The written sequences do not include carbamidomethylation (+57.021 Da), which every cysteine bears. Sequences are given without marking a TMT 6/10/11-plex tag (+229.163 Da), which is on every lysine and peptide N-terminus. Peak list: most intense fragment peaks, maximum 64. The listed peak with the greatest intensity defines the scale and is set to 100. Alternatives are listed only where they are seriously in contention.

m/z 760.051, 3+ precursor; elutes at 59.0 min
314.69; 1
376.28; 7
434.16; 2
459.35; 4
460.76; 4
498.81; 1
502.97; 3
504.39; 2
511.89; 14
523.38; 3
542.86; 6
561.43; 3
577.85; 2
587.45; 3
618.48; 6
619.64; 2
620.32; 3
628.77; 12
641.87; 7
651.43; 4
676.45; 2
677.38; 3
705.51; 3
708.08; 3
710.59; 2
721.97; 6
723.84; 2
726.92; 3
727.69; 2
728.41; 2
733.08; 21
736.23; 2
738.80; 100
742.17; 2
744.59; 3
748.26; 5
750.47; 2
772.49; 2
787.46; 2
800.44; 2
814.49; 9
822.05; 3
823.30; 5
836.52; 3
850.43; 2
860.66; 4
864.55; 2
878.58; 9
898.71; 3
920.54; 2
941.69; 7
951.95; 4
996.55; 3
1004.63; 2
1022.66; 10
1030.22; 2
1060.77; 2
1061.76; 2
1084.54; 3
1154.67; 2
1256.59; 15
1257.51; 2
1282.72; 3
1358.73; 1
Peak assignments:
  376.28 y1
  523.38 y2
  651.43 y3
  836.52 y5
  996.55 y6
  1358.73 y9
  744.59 y10++
  920.54 b5
  460.76 b5++
  1154.67 b7
  1282.72 b8
  641.87 b8++
  721.97 b9++
  814.49 b11++
  878.58 b12++
  951.95 b13++
Sequences that fit:
1. RLEYESFQCGQQM[Oxidation]K, probability 99%
Modified residues: oxidation on M13
Matched intensity: 20%
Cleavages seen: 8 of 13
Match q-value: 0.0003
Source protein: Protein GOLM2 (GOLM2, Q6P4E1)
Position in protein: 157-170
Protein's organism: Homo sapiens
Precursor neutral mass: 2277.131 Da

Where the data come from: The specimen is from Homo sapiens. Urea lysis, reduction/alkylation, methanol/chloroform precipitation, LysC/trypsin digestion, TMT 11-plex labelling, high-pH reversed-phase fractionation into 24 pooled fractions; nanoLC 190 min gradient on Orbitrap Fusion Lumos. Experimental condition: run type: fraction series; strain: Jurkat; material: cells; health: T-cell acute lymphoblastic leukemia cell line; time: 4 hours; tmt channels: vehicle (DMSO) x3, ALV1 1 µM, ALV2 1 µM; fraction: 13. Proteolysis was carried out with trypsin. The peptide ions were fragmented by CID; the mass spectrometer was Orbitrap Fusion Lumos. Fragment tolerance: 0.5 m/z.